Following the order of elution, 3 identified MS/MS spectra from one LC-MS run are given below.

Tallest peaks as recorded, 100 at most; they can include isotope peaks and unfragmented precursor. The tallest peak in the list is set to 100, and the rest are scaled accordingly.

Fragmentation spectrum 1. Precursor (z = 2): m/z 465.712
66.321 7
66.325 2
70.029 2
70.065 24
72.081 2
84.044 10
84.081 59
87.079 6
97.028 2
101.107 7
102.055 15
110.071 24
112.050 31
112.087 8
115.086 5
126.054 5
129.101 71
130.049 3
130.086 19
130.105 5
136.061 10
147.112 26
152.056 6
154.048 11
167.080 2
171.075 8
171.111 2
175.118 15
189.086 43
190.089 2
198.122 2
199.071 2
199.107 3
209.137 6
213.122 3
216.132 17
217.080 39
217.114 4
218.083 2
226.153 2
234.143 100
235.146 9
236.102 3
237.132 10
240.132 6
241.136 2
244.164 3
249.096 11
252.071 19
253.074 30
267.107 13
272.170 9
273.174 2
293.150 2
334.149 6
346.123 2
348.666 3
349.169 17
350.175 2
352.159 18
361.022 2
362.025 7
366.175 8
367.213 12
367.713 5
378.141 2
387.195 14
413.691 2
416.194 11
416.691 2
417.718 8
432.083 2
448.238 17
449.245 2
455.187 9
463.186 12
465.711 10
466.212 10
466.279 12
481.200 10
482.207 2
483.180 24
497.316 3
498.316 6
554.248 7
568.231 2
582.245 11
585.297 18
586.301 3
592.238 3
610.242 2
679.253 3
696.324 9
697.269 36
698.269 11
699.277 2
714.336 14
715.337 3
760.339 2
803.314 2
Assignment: SEEHVDSK 99%
Monoisotopic mass: 929.4090 Da; From protein: Microtubule-associated protein 2 (Map2, P15146); Position in protein: 970-977; Protein's organism: Rattus norvegicus
Ion assignments: 72.081 is imm V; 84.044 is imm E-H2O; 84.081 is imm K-NH3; 101.107 is imm K; 102.055 is imm E; 110.071 is imm H; 129.101 is y1-H2O+; 130.086 is y1-NH3+; 130.105 is y1-H2O+ M+1; 147.112 is y1+; 189.086 is a2+; 190.089 is a2+ M+1; 199.071 is b2-H2O+; 209.137 is int(HV-CO); 216.132 is y2-H2O+; 217.080 is b2+; 217.114 is y2-NH3+; 218.083 is b2+ M+1; 234.143 is y2+; 235.146 is y2+ M+1; 237.132 is int(HV); 249.096 is int(EH-H2O); 267.107 is int(EH); 293.150 is y5++; 346.123 is b3+; 348.666 is y6-H2O++; 349.169 is y3+; 350.175 is y3+ M+1; 352.159 is int(HVD); 366.175 is int(EHV); 448.238 is y4+; 449.245 is y4+ M+1; 455.187 is a4+; 465.711 is parent++; 466.212 is parent++ M+1; 481.200 is int(EHVD); 482.207 is int(EHVD) M+1; 483.180 is b4+; 582.245 is b5+; 585.297 is y5+; 586.301 is y5+ M+1; 679.253 is b6-H2O+; 696.324 is y6-H2O+; 697.269 is b6+; 698.269 is b6+ M+1; 699.277 is b6+ M+2; 714.336 is y6+; 715.337 is y6+ M+1

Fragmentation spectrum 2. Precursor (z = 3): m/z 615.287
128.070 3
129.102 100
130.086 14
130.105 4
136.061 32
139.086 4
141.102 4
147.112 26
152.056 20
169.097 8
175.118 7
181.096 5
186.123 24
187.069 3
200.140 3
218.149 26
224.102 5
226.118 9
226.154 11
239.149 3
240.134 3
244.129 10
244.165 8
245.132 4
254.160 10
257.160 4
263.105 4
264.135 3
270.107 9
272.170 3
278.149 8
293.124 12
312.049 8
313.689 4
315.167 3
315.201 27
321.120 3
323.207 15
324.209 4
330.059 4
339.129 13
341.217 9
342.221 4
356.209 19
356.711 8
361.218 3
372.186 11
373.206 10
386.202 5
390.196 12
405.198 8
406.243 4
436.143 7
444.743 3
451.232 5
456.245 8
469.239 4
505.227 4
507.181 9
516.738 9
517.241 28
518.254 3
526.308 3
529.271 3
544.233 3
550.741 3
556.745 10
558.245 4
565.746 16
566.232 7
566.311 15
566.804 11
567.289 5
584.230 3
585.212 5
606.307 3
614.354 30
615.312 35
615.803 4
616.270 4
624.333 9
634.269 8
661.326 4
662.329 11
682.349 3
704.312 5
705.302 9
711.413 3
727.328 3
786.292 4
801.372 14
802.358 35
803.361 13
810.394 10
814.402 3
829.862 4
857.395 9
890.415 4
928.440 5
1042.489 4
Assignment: GKADAGKDANNPAEDGDAK 99%
Monoisotopic mass: 1842.8344 Da; From protein: Non-histone chromosomal protein HMG-17 (Hmgn2, P18437); Position in protein: 58-76; Protein's organism: Rattus norvegicus
Ion assignments: 129.102 is y1-H2O+; 130.086 is y1-NH3+; 130.105 is y1-H2O+ M+1; 147.112 is y1+; 169.097 is b2-NH3+; 186.123 is b2+; 200.140 is y2-H2O+; 218.149 is y2+; 239.149 is b3-H2O+; 240.134 is b3-NH3+; 257.160 is b3+; 315.167 is y3-H2O+; 372.186 is b4+; 386.202 is int(KADA); 390.196 is y4+; 505.227 is y5+; 585.212 is int(PAEDGD); 634.269 is y6+; 705.302 is y7+; 802.358 is y8+; 803.361 is y8+ M+1; 814.402 is b9+; 829.862 is y17++; 928.440 is b10+; 1042.489 is b11+

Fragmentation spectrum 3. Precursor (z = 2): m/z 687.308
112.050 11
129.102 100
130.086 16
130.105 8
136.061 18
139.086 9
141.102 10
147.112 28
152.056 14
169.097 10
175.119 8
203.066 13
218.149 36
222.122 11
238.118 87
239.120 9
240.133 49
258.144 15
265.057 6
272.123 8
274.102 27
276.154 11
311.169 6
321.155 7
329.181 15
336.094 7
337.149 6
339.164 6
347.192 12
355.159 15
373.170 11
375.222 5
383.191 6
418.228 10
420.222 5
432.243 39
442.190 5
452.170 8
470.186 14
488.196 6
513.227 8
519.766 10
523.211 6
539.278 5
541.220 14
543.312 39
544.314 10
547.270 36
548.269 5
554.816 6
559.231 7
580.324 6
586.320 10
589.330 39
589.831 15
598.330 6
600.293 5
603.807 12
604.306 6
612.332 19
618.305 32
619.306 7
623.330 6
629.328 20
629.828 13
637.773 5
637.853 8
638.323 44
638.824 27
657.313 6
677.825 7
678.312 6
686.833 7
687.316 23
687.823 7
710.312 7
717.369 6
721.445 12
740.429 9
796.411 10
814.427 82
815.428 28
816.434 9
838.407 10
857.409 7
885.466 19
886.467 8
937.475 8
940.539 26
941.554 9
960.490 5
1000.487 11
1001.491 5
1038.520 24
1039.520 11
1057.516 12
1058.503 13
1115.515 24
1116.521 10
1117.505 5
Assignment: S[Phospho]PATVKS[Phospho]PVEAK 99%
Monoisotopic mass: 1372.6041 Da; From protein: Neurofilament heavy polypeptide (Nefh, P16884); Position in protein: 648-659; Protein's organism: Rattus norvegicus
Ion assignments: 129.102 is y1-H2O+; 130.086 is y1-NH3+; 130.105 is y1-H2O+ M+1; 147.112 is y1+; 218.149 is y2+; 238.118 is b3-H3PO4+; 239.120 is b3-H3PO4+ M+1; 265.057 is b2+; 329.181 is y3-H2O+; 336.094 is b3+; 339.164 is b4-H3PO4+; 347.192 is y3+; 519.766 is y9++; 543.312 is y5+; 544.314 is y5+ M+1; 554.816 is y11-H3PO4++; 603.807 is y11++; 604.306 is y11++ M+1; 612.332 is y6-H3PO4+; 638.323 is parent-H3PO4++; 638.824 is parent-H3PO4++ M+1; 710.312 is y6+; 740.429 is y7-H3PO4+; 838.407 is y7+; 937.475 is y8+; 940.539 is y9-H3PO4+; 1038.520 is y9+; 1039.520 is y9+ M+1
Probably co-isolated: EKDDAPVADGVEK (2+), giving 258.144 is b2+; 276.154 is y2+; 373.170 is b3+; 375.222 is y3+; 432.243 is y4+; 488.196 is b4+; 547.270 is y5+; 559.231 is b5+; 618.305 is y6+; 814.427 is y8+; 885.466 is y9+; 1000.487 is y10+; 1115.515 is y11+

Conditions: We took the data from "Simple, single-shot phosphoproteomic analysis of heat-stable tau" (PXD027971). Species listed for the study: Macaca mulatta and Rattus norvegicus. Protease: trypsin. Mass spectrometer: Q Exactive.